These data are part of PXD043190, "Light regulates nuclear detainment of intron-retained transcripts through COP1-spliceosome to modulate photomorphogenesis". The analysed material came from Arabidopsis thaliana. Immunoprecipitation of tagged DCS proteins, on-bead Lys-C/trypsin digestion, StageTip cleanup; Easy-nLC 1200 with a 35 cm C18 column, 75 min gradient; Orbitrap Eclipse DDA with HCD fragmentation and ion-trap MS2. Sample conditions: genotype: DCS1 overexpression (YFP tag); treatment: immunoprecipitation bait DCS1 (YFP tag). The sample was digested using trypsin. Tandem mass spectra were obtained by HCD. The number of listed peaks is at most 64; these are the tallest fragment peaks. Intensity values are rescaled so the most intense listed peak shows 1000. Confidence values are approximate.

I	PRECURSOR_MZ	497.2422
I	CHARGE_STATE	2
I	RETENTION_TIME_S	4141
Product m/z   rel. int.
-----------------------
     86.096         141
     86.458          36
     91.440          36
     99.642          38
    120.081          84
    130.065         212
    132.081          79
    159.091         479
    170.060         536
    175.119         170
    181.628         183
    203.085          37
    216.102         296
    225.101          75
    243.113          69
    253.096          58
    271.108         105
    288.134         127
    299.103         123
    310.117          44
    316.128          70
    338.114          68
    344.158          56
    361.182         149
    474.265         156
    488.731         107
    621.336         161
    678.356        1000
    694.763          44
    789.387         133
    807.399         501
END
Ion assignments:
86.096 → imm. L/I
120.081 → imm. F
159.091 → imm. W
175.119 → y1
288.134 → a2
316.128 → b2
344.158 → y3-NH3
361.182 → y3
474.265 → y4
488.731 → parent-NH3(2+)
621.336 → y5
678.356 → y6
789.387 → y7-H2O
807.399 → y7
Peptide call: WEGFLGER (prob. 99%)
Mods: none
Monoisotopic mass: 992.4716 Da
Error: -1.7 ppm
Share of listed intensity explained: 62%
Backbone bonds with an ion: 6 of 7
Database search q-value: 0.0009
Measured neutral mass: 992.470 Da